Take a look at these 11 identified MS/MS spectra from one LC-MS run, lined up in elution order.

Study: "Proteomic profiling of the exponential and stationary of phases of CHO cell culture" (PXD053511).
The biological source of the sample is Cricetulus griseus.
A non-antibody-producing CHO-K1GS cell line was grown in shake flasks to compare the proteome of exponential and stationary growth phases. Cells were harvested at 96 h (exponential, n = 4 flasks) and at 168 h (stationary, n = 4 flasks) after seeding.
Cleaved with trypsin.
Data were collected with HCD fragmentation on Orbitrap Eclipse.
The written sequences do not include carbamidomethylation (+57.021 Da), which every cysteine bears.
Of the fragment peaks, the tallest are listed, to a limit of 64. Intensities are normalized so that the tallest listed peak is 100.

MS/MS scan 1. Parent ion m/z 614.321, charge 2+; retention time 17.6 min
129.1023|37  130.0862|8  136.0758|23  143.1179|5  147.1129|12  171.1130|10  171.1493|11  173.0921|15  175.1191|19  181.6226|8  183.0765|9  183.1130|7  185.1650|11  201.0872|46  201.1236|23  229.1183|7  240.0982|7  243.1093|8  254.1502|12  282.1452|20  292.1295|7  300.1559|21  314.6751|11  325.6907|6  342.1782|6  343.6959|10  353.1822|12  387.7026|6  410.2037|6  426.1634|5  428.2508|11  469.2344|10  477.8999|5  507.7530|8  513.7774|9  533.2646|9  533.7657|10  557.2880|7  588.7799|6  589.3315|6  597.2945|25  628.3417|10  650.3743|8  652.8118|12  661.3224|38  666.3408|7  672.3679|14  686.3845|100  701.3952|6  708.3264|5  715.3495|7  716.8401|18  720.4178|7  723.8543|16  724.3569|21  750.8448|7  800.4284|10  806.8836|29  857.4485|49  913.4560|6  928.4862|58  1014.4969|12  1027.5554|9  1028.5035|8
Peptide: EAVAGNPGGQTVK
Assignment confidence: 0.99
Fragment matches:
129.1023|37 [y1-H2O]  130.0862|8 [y1-NH3]  136.0758|23 [?]  143.1179|5 [AV-CO internal]  147.1129|12 [y1]  171.1130|10 [AV internal]  171.1493|11 [?]  173.0921|15 [a2]  175.1191|19 [?]  181.6226|8 [?]  183.0765|9 [b2-H2O]  183.1130|7 [TV-H2O internal]  185.1650|11 [?]  201.0872|46 [b2]  201.1236|23 [TV internal]  229.1183|7 [?]  240.0982|7 [?]  243.1093|8 [AGN internal]  254.1502|12 [?]  282.1452|20 [b3-H2O]  292.1295|7 [?]  300.1559|21 [b3]  314.6751|11 [?]  325.6907|6 [?]  342.1782|6 [VAGN internal]  343.6959|10 [y7++]  353.1822|12 [b4-H2O]  387.7026|6 [?]  410.2037|6 [b5-H2O]  426.1634|5 [?]  428.2508|11 [?]  469.2344|10 [?]  477.8999|5 [?]  507.7530|8 [?]  513.7774|9 [?]  533.2646|9 [?]  533.7657|10 [?]  557.2880|7 [?]  588.7799|6 [?]  589.3315|6 [y6]  597.2945|25 [?]  628.3417|10 [?]  650.3743|8 [?]  652.8118|12 [?]  661.3224|38 [?]  666.3408|7 [?]  672.3679|14 [?]  686.3845|100 [y7]  701.3952|6 [?]  708.3264|5 [?]  715.3495|7 [?]  716.8401|18 [?]  720.4178|7 [?]  723.8543|16 [?]  724.3569|21 [?]  750.8448|7 [?]  800.4284|10 [y8]  806.8836|29 [?]  857.4485|49 [y9]  913.4560|6 [?]  928.4862|58 [y10]  1014.4969|12 [?]  1027.5554|9 [y11]  1028.5035|8 [?]

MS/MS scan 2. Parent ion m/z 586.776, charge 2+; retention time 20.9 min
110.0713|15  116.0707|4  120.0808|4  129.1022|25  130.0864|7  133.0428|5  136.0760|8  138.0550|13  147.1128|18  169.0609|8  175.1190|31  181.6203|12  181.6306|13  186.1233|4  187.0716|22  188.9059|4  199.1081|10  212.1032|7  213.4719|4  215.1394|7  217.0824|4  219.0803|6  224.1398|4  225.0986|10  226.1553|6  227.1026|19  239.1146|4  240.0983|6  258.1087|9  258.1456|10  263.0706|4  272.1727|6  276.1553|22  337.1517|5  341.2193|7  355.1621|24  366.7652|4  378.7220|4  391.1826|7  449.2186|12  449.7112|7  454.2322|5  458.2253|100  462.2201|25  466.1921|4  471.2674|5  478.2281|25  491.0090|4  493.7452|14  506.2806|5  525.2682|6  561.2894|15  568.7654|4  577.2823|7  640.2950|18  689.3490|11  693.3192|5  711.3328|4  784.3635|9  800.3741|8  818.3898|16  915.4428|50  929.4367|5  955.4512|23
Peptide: EGAPEQVADEK
Assignment confidence: 0.99
Fragment matches:
110.0713|15 [?]  116.0707|4 [?]  120.0808|4 [?]  129.1022|25 [y1-H2O]  130.0864|7 [y1-NH3]  133.0428|5 [?]  136.0760|8 [?]  138.0550|13 [?]  147.1128|18 [y1]  169.0609|8 [b2-H2O]  175.1190|31 [?]  181.6203|12 [?]  181.6306|13 [?]  186.1233|4 [?]  187.0716|22 [b2]  188.9059|4 [?]  199.1081|10 [PE-CO internal]  212.1032|7 [?]  213.4719|4 [?]  215.1394|7 [?]  217.0824|4 [?]  219.0803|6 [?]  224.1398|4 [?]  225.0986|10 [?]  226.1553|6 [?]  227.1026|19 [PE internal]  239.1146|4 [?]  240.0983|6 [b3-H2O]  258.1087|9 [b3]  258.1456|10 [y2-H2O]  263.0706|4 [?]  272.1727|6 [?]  276.1553|22 [y2]  337.1517|5 [b4-H2O]  341.2193|7 [?]  355.1621|24 [b4]  366.7652|4 [?]  378.7220|4 [?]  391.1826|7 [y3]  449.2186|12 [y8-H2O++]  449.7112|7 [y8-NH3++]  454.2322|5 [PEQV internal]  458.2253|100 [y8++]  462.2201|25 [y4]  466.1921|4 [b5-H2O]  471.2674|5 [?]  478.2281|25 [?]  491.0090|4 [?]  493.7452|14 [y9++]  506.2806|5 [?]  525.2682|6 [PEQVA internal]  561.2894|15 [y5]  568.7654|4 [?]  577.2823|7 [?]  640.2950|18 [PEQVAD internal]  689.3490|11 [y6]  693.3192|5 [b7-H2O]  711.3328|4 [b7]  784.3635|9 [?]  800.3741|8 [y7-H2O]  818.3898|16 [y7]  915.4428|50 [y8]  929.4367|5 [?]  955.4512|23 [?]

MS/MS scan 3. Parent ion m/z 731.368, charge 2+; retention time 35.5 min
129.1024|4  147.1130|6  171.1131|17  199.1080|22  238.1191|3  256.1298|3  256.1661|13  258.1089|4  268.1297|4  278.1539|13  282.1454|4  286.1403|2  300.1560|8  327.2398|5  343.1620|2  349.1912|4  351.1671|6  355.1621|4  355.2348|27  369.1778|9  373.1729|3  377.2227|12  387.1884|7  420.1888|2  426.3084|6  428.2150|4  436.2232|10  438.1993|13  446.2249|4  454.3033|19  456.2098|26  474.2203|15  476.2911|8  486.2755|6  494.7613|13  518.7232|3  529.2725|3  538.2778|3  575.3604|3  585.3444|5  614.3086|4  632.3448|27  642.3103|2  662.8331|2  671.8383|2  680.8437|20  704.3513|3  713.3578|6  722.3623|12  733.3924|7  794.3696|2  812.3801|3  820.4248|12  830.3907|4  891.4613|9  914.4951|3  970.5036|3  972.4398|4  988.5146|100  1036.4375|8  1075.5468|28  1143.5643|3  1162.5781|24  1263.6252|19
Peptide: TPTSSPASTPVSAMK
Assignment confidence: 0.99
Fragment matches:
129.1024|4 [y1-H2O]  147.1130|6 [y1]  171.1131|17 [a2]  199.1080|22 [b2]  238.1191|3 [SPA-H2O internal]  256.1298|3 [SPA internal]  256.1661|13 [?]  258.1089|4 [?]  268.1297|4 [PTS-H2O internal]  278.1539|13 [y2]  282.1454|4 [b3-H2O]  286.1403|2 [PTS internal]  300.1560|8 [b3]  327.2398|5 [?]  343.1620|2 [SSPA internal]  349.1912|4 [y3]  351.1671|6 [?]  355.1621|4 [?]  355.2348|27 [?]  369.1778|9 [b4-H2O]  373.1729|3 [PTSS internal]  377.2227|12 [?]  387.1884|7 [b4]  420.1888|2 [?]  426.3084|6 [?]  428.2150|4 [?]  436.2232|10 [y4]  438.1993|13 [?]  446.2249|4 [a5]  454.3033|19 [?]  456.2098|26 [b5-H2O]  474.2203|15 [b5]  476.2911|8 [?]  486.2755|6 [?]  494.7613|13 [y10++]  518.7232|3 [?]  529.2725|3 [y11-H2O++]  538.2778|3 [y11++]  575.3604|3 [?]  585.3444|5 [?]  614.3086|4 [?]  632.3448|27 [y6]  642.3103|2 [b7]  662.8331|2 [?]  671.8383|2 [y14-H2O++]  680.8437|20 [y14++]  704.3513|3 [?]  713.3578|6 [?]  722.3623|12 [parent-H2O++]  733.3924|7 [y7]  794.3696|2 [?]  812.3801|3 [b9-H2O]  820.4248|12 [y8]  830.3907|4 [b9]  891.4613|9 [y9]  914.4951|3 [?]  970.5036|3 [y10-H2O]  972.4398|4 [?]  988.5146|100 [y10]  1036.4375|8 [?]  1075.5468|28 [y11]  1143.5643|3 [?]  1162.5781|24 [y12]  1263.6252|19 [y13]

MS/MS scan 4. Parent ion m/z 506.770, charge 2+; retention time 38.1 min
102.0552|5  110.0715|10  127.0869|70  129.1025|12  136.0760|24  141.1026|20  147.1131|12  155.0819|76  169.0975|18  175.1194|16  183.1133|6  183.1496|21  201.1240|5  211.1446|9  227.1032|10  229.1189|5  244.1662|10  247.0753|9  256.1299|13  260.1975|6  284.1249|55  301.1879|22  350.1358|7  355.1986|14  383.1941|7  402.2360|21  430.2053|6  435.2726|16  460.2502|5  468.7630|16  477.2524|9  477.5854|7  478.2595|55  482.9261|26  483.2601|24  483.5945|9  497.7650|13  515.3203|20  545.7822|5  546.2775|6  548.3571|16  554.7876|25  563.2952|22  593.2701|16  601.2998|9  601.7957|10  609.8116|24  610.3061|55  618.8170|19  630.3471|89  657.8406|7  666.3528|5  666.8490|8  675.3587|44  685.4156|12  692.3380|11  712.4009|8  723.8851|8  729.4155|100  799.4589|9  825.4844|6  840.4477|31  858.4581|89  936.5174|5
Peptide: GPEVDITGPK
Assignment confidence: 0.98
Fragment matches:
102.0552|5 [Imm-E]  110.0715|10 [?]  127.0869|70 [a2]  129.1025|12 [y1-H2O]  136.0760|24 [?]  141.1026|20 [?]  147.1131|12 [y1]  155.0819|76 [b2]  169.0975|18 [?]  175.1194|16 [?]  183.1133|6 [?]  183.1496|21 [?]  201.1240|5 [EV-CO internal]  211.1446|9 [?]  227.1032|10 [PE internal]  229.1189|5 [EV internal]  244.1662|10 [y2]  247.0753|9 [?]  256.1299|13 [a3]  260.1975|6 [?]  284.1249|55 [b3]  301.1879|22 [y3]  350.1358|7 [?]  355.1986|14 [a4]  383.1941|7 [b4]  402.2360|21 [y4]  430.2053|6 [?]  435.2726|16 [?]  460.2502|5 [?]  468.7630|16 [?]  477.2524|9 [?]  477.5854|7 [?]  478.2595|55 [y9++]  482.9261|26 [?]  483.2601|24 [?]  483.5945|9 [?]  497.7650|13 [parent-H2O++]  515.3203|20 [y5]  545.7822|5 [?]  546.2775|6 [?]  548.3571|16 [?]  554.7876|25 [?]  563.2952|22 [?]  593.2701|16 [?]  601.2998|9 [?]  601.7957|10 [?]  609.8116|24 [?]  610.3061|55 [?]  618.8170|19 [?]  630.3471|89 [y6]  657.8406|7 [?]  666.3528|5 [?]  666.8490|8 [?]  675.3587|44 [?]  685.4156|12 [?]  692.3380|11 [?]  712.4009|8 [?]  723.8851|8 [?]  729.4155|100 [y7]  799.4589|9 [?]  825.4844|6 [?]  840.4477|31 [y8-H2O]  858.4581|89 [y8]  936.5174|5 [?]
Further peaks fit a co-eluting peptide: APLQGDHNHLFIR (3+, m/z 506.61): 169.0975 b2, 175.1194 y1, 435.2726 y3, 548.3571 y4, 685.4156 y5, 799.4589 y6, 936.5174 y7

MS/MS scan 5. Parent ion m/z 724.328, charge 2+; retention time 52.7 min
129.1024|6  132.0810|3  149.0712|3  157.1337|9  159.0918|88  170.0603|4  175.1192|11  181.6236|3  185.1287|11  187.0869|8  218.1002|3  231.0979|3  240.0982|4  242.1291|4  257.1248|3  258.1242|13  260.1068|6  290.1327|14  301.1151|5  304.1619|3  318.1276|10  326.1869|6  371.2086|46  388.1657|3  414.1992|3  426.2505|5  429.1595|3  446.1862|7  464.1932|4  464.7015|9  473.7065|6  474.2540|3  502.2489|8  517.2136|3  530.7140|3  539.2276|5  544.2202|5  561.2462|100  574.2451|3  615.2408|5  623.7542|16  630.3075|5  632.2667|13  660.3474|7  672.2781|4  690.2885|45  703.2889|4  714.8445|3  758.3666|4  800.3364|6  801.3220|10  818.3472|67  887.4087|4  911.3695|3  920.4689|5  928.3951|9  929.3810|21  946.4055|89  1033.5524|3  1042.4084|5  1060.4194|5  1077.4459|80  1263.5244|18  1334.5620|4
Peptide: LAWMQQEPCER
Assignment confidence: 0.99
Fragment matches:
129.1024|6 [?]  132.0810|3 [?]  149.0712|3 [?]  157.1337|9 [a2]  159.0918|88 [Imm-W]  170.0603|4 [?]  175.1192|11 [y1]  181.6236|3 [?]  185.1287|11 [b2]  187.0869|8 [?]  218.1002|3 [?]  231.0979|3 [?]  240.0982|4 [?]  242.1291|4 [?]  257.1248|3 [QQ internal]  258.1242|13 [AW internal]  260.1068|6 [MQ internal]  290.1327|14 [WM-CO internal]  301.1151|5 [?]  304.1619|3 [y2]  318.1276|10 [WM internal]  326.1869|6 [?]  371.2086|46 [b3]  388.1657|3 [MQQ internal]  414.1992|3 [?]  426.2505|5 [?]  429.1595|3 [?]  446.1862|7 [y3-H2O]  464.1932|4 [y3]  464.7015|9 [y7-H2O++]  473.7065|6 [y7++]  474.2540|3 [a4]  502.2489|8 [b4]  517.2136|3 [?]  530.7140|3 [y8-NH3++]  539.2276|5 [y8++]  544.2202|5 [y4-NH3]  561.2462|100 [y4]  574.2451|3 [WMQQ internal]  615.2408|5 [?]  623.7542|16 [y9-NH3++]  630.3075|5 [b5]  632.2667|13 [y9++]  660.3474|7 [?]  672.2781|4 [y5-H2O]  690.2885|45 [y5]  703.2889|4 [?]  714.8445|3 [?]  758.3666|4 [b6]  800.3364|6 [y6-H2O]  801.3220|10 [y6-NH3]  818.3472|67 [y6]  887.4087|4 [b7]  911.3695|3 [?]  920.4689|5 [?]  928.3951|9 [y7-H2O]  929.3810|21 [y7-NH3]  946.4055|89 [y7]  1033.5524|3 [?]  1042.4084|5 [?]  1060.4194|5 [y8-NH3]  1077.4459|80 [y8]  1263.5244|18 [y9]  1334.5620|4 [y10]

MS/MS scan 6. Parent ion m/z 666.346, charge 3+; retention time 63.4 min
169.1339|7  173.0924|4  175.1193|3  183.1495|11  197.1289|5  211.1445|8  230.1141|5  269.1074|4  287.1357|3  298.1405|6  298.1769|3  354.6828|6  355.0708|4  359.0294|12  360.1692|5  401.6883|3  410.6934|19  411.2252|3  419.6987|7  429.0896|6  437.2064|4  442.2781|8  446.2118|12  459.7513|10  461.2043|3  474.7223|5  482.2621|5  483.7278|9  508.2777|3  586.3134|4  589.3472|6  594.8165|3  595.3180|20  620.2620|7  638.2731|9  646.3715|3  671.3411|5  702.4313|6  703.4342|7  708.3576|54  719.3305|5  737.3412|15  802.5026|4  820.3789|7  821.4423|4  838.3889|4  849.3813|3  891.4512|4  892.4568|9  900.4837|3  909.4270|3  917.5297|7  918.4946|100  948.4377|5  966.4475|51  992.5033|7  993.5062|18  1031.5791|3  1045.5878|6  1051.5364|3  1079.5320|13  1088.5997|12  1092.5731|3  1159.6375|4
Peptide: MHGGGPTVTAGLPLPEAYTK
Assignment confidence: 0.99
Fragment matches:
169.1339|7 [?]  173.0924|4 [TA internal]  175.1193|3 [?]  183.1495|11 [LP-CO internal]  197.1289|5 [?]  211.1445|8 [LP internal]  230.1141|5 [TAG internal]  269.1074|4 [b2]  287.1357|3 [?]  298.1405|6 [PEA internal]  298.1769|3 [PTV internal]  354.6828|6 [y6++]  355.0708|4 [?]  359.0294|12 [?]  360.1692|5 [b8-H2O++]  401.6883|3 [?]  410.6934|19 [b9-H2O++]  411.2252|3 [y3]  419.6987|7 [b9++]  429.0896|6 [?]  437.2064|4 [?]  442.2781|8 [?]  446.2118|12 [b10-H2O++]  459.7513|10 [y8++]  461.2043|3 [PEAY internal]  474.7223|5 [b11-H2O++]  482.2621|5 [y4]  483.7278|9 [b11++]  508.2777|3 [PLPEA internal]  586.3134|4 [?]  589.3472|6 [?]  594.8165|3 [?]  595.3180|20 [?]  620.2620|7 [b7-H2O]  638.2731|9 [b7]  646.3715|3 [?]  671.3411|5 [PLPEAY internal]  702.4313|6 [?]  703.4342|7 [?]  708.3576|54 [y6]  719.3305|5 [b8-H2O]  737.3412|15 [b8]  802.5026|4 [?]  820.3789|7 [b9-H2O]  821.4423|4 [y7]  838.3889|4 [b9]  849.3813|3 [?]  891.4512|4 [?]  892.4568|9 [?]  900.4837|3 [y8-H2O]  909.4270|3 [b10]  917.5297|7 [?]  918.4946|100 [y8]  948.4377|5 [b11-H2O]  966.4475|51 [b11]  992.5033|7 [?]  993.5062|18 [?]  1031.5791|3 [y9]  1045.5878|6 [?]  1051.5364|3 [a12]  1079.5320|13 [b12]  1088.5997|12 [y10]  1092.5731|3 [?]  1159.6375|4 [y11]
Further peaks fit a co-eluting peptide: TGQQDVLFPVAR (2+, m/z 665.86): 175.1193 y1, 287.1357 b3, 442.2781 y4, 589.3472 y5, 702.4313 y6

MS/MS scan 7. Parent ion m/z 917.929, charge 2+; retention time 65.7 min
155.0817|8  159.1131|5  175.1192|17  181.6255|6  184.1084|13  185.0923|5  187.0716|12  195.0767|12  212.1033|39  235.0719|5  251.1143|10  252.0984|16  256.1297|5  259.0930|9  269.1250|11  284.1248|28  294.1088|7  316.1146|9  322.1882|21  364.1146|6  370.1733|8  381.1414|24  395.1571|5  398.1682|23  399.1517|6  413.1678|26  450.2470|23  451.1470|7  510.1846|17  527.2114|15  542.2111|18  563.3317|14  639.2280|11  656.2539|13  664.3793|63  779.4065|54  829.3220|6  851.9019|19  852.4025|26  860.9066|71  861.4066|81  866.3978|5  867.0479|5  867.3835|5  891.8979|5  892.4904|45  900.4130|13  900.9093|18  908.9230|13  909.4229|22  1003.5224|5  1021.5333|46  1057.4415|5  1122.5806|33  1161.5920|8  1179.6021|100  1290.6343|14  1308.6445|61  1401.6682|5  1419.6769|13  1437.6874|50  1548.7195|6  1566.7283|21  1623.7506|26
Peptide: NPGEEEGTEIDTLQFR
Assignment confidence: 0.99
Fragment matches:
155.0817|8 [PG internal]  159.1131|5 [?]  175.1192|17 [y1]  181.6255|6 [?]  184.1084|13 [a2]  185.0923|5 [?]  187.0716|12 [GE internal]  195.0767|12 [b2-NH3]  212.1033|39 [b2]  235.0719|5 [?]  251.1143|10 [b3-H2O]  252.0984|16 [b3-NH3]  256.1297|5 [?]  259.0930|9 [EE internal]  269.1250|11 [b3]  284.1248|28 [PGE internal]  294.1088|7 [?]  316.1146|9 [GEE internal]  322.1882|21 [y2]  364.1146|6 [?]  370.1733|8 [a4]  381.1414|24 [b4-NH3]  395.1571|5 [?]  398.1682|23 [b4]  399.1517|6 [?]  413.1678|26 [PGEE internal]  450.2470|23 [y3]  451.1470|7 [?]  510.1846|17 [b5-NH3]  527.2114|15 [b5]  542.2111|18 [PGEEE internal]  563.3317|14 [y4]  639.2280|11 [b6-NH3]  656.2539|13 [b6]  664.3793|63 [y5]  779.4065|54 [y6]  829.3220|6 [?]  851.9019|19 [y15-H2O++]  852.4025|26 [y15-H2O++ 13C]  860.9066|71 [y15++]  861.4066|81 [y15++ 13C]  866.3978|5 [?]  867.0479|5 [?]  867.3835|5 [?]  891.8979|5 [?]  892.4904|45 [y7]  900.4130|13 [?]  900.9093|18 [?]  908.9230|13 [parent-H2O++]  909.4229|22 [parent-NH3++]  1003.5224|5 [y8-H2O]  1021.5333|46 [y8]  1057.4415|5 [?]  1122.5806|33 [y9]  1161.5920|8 [y10-H2O]  1179.6021|100 [y10]  1290.6343|14 [y11-H2O]  1308.6445|61 [y11]  1401.6682|5 [?]  1419.6769|13 [y12-H2O]  1437.6874|50 [y12]  1548.7195|6 [y13-H2O]  1566.7283|21 [y13]  1623.7506|26 [y14]

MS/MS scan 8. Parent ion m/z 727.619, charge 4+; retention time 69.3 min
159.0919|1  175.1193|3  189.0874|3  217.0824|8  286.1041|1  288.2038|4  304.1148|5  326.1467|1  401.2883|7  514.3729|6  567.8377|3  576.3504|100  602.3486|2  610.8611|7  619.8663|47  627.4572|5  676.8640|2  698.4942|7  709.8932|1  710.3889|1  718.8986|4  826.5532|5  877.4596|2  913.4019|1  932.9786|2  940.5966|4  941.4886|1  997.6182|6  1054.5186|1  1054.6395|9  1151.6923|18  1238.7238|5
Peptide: HLCTNTWIQSTNVPIDVEEERPIR
Assignment confidence: 0.90
Fragment matches:
159.0919|1 [Imm-W]  175.1193|3 [y1]  189.0874|3 [?]  217.0824|8 [?]  286.1041|1 [?]  288.2038|4 [y2]  304.1148|5 [?]  326.1467|1 [?]  401.2883|7 [?]  514.3729|6 [?]  567.8377|3 [?]  576.3504|100 [?]  602.3486|2 [?]  610.8611|7 [?]  619.8663|47 [?]  627.4572|5 [?]  676.8640|2 [y11++]  698.4942|7 [?]  709.8932|1 [?]  710.3889|1 [?]  718.8986|4 [?]  826.5532|5 [?]  877.4596|2 [y15++]  913.4019|1 [b7]  932.9786|2 [y16-NH3++]  940.5966|4 [?]  941.4886|1 [y16++]  997.6182|6 [?]  1054.5186|1 [?]  1054.6395|9 [?]  1151.6923|18 [?]  1238.7238|5 [?]
Further peaks fit a co-eluting peptide: SESPGGNQALLLLR (2+, m/z 727.90): 217.0824 b2, 304.1148 b3, 401.2883 y3, 514.3729 y4, 627.4572 y5, 698.4942 y6, 826.5532 y7, 940.5966 y8, 997.6182 y9, 1054.5186 b11, 1054.6395 y10, 1151.6923 y11, 1238.7238 y12

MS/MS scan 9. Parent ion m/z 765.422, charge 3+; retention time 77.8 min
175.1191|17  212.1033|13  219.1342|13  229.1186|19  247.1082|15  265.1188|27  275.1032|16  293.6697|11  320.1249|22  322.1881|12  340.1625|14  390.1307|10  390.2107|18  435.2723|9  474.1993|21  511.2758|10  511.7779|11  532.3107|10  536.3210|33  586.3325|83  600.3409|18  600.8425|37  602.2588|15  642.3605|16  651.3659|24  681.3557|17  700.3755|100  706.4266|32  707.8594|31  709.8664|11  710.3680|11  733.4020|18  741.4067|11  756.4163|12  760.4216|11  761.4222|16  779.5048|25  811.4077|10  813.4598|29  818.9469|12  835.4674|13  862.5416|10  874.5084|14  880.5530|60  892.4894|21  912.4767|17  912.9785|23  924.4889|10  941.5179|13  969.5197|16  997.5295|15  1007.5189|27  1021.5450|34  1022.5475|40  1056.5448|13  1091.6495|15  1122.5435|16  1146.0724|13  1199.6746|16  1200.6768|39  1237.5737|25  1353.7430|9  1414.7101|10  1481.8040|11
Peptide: KPVILEVTPGGFDQINPVTNR
Assignment confidence: 0.99
Fragment matches:
175.1191|17 [y1]  212.1033|13 [PGG internal]  219.1342|13 [?]  229.1186|19 [?]  247.1082|15 [?]  265.1188|27 [?]  275.1032|16 [?]  293.6697|11 [y5++]  320.1249|22 [GFD internal]  322.1881|12 [?]  340.1625|14 [?]  390.1307|10 [?]  390.2107|18 [y3]  435.2723|9 [?]  474.1993|21 [PGGFD internal]  511.2758|10 [?]  511.7779|11 [?]  532.3107|10 [?]  536.3210|33 [?]  586.3325|83 [y5]  600.3409|18 [?]  600.8425|37 [?]  602.2588|15 [PGGFDQ internal]  642.3605|16 [?]  651.3659|24 [?]  681.3557|17 [?]  700.3755|100 [y6]  706.4266|32 [?]  707.8594|31 [y13++]  709.8664|11 [?]  710.3680|11 [?]  733.4020|18 [?]  741.4067|11 [b14++]  756.4163|12 [?]  760.4216|11 [?]  761.4222|16 [?]  779.5048|25 [b7]  811.4077|10 [?]  813.4598|29 [y7]  818.9469|12 [?]  835.4674|13 [?]  862.5416|10 [b8-H2O]  874.5084|14 [?]  880.5530|60 [b8]  892.4894|21 [?]  912.4767|17 [?]  912.9785|23 [?]  924.4889|10 [y8-NH3]  941.5179|13 [y8]  969.5197|16 [?]  997.5295|15 [?]  1007.5189|27 [?]  1021.5450|34 [?]  1022.5475|40 [?]  1056.5448|13 [y9]  1091.6495|15 [b11]  1122.5435|16 [?]  1146.0724|13 [?]  1199.6746|16 [?]  1200.6768|39 [?]  1237.5737|25 [?]  1353.7430|9 [b13]  1414.7101|10 [y13]  1481.8040|11 [b14]

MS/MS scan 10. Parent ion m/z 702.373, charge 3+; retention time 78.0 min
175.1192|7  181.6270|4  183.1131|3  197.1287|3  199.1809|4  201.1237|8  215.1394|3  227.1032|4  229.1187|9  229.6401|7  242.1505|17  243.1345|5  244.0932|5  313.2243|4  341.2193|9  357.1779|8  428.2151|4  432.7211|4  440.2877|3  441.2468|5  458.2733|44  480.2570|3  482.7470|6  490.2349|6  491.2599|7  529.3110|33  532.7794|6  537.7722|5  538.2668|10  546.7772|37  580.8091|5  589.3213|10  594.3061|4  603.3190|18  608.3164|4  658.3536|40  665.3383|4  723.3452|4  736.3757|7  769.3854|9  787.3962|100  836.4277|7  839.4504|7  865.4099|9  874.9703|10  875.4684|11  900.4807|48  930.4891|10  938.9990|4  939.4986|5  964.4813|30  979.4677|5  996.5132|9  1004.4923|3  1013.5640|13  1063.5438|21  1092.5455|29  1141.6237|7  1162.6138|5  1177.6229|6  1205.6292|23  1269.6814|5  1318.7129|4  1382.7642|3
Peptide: LDQAASHLQQLIEEAPSVR
Assignment confidence: 0.99
Fragment matches:
175.1192|7 [y1]  181.6270|4 [?]  183.1131|3 [?]  197.1287|3 [?]  199.1809|4 [?]  201.1237|8 [a2]  215.1394|3 [IE-CO internal]  227.1032|4 [?]  229.1187|9 [b2]  229.6401|7 [y4++]  242.1505|17 [?]  243.1345|5 [IE internal]  244.0932|5 [DQ internal]  313.2243|4 [?]  341.2193|9 [?]  357.1779|8 [b3]  428.2151|4 [b4]  432.7211|4 [?]  440.2877|3 [?]  441.2468|5 [y4-NH3]  458.2733|44 [y4]  480.2570|3 [?]  482.7470|6 [b9++]  490.2349|6 [?]  491.2599|7 [?]  529.3110|33 [y5]  532.7794|6 [?]  537.7722|5 [b10-H2O++]  538.2668|10 [b10-NH3++]  546.7772|37 [b10++]  580.8091|5 [?]  589.3213|10 [?]  594.3061|4 [?]  603.3190|18 [b11++]  608.3164|4 [?]  658.3536|40 [y6]  665.3383|4 [?]  723.3452|4 [b7]  736.3757|7 [?]  769.3854|9 [y7-H2O]  787.3962|100 [y7]  836.4277|7 [b8]  839.4504|7 [y15++]  865.4099|9 [?]  874.9703|10 [y16++]  875.4684|11 [y16++ 13C]  900.4807|48 [y8]  930.4891|10 [y17-NH3++]  938.9990|4 [y17++]  939.4986|5 [y17++ 13C]  964.4813|30 [b9]  979.4677|5 [?]  996.5132|9 [y18++]  1004.4923|3 [?]  1013.5640|13 [y9]  1063.5438|21 [?]  1092.5455|29 [b10]  1141.6237|7 [y10]  1162.6138|5 [?]  1177.6229|6 [?]  1205.6292|23 [b11]  1269.6814|5 [y11]  1318.7129|4 [b12]  1382.7642|3 [y12]
Further peaks fit a co-eluting peptide: GALVVVNDLGGDFK (2+, m/z 702.38): 242.1505 b3, 341.2193 b4, 440.2877 b5, 865.4099 y8, 1063.5438 y10, 1162.6138 y11

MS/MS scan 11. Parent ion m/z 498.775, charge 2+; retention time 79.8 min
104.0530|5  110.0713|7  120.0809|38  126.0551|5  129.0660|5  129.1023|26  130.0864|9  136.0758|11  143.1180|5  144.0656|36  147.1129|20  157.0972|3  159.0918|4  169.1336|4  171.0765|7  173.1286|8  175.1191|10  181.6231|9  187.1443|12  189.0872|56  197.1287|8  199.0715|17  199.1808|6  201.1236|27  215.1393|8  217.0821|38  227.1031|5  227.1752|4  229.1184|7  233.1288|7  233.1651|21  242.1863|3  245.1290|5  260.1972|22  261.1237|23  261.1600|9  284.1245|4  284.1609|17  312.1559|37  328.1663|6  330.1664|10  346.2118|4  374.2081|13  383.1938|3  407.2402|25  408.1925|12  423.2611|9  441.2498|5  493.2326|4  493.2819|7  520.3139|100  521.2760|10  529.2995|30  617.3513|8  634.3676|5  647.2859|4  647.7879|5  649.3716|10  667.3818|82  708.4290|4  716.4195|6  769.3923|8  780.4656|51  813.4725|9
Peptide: DTLFPYIK
Assignment confidence: 0.99
Fragment matches:
104.0530|5 [?]  110.0713|7 [?]  120.0809|38 [Imm-F]  126.0551|5 [?]  129.0660|5 [?]  129.1023|26 [y1-H2O]  130.0864|9 [y1-NH3]  136.0758|11 [Imm-Y]  143.1180|5 [?]  144.0656|36 [?]  147.1129|20 [y1]  157.0972|3 [?]  159.0918|4 [?]  169.1336|4 [?]  171.0765|7 [?]  173.1286|8 [?]  175.1191|10 [?]  181.6231|9 [?]  187.1443|12 [TL-CO internal]  189.0872|56 [a2]  197.1287|8 [TL-H2O internal]  199.0715|17 [b2-H2O]  199.1808|6 [?]  201.1236|27 [?]  215.1393|8 [TL internal]  217.0821|38 [b2]  227.1031|5 [?]  227.1752|4 [?]  229.1184|7 [?]  233.1288|7 [PY-CO internal]  233.1651|21 [LF-CO internal]  242.1863|3 [y2-H2O]  245.1290|5 [FP internal]  260.1972|22 [y2]  261.1237|23 [PY internal]  261.1600|9 [LF internal]  284.1245|4 [?]  284.1609|17 [?]  312.1559|37 [b3-H2O]  328.1663|6 [?]  330.1664|10 [b3]  346.2118|4 [?]  374.2081|13 [PYI internal]  383.1938|3 [?]  407.2402|25 [?]  408.1925|12 [FPY internal]  423.2611|9 [y3]  441.2498|5 [?]  493.2326|4 [?]  493.2819|7 [?]  520.3139|100 [y4]  521.2760|10 [LFPY internal]  529.2995|30 [?]  617.3513|8 [?]  634.3676|5 [?]  647.2859|4 [?]  647.7879|5 [?]  649.3716|10 [?]  667.3818|82 [y5]  708.4290|4 [?]  716.4195|6 [?]  769.3923|8 [?]  780.4656|51 [y6]  813.4725|9 [?]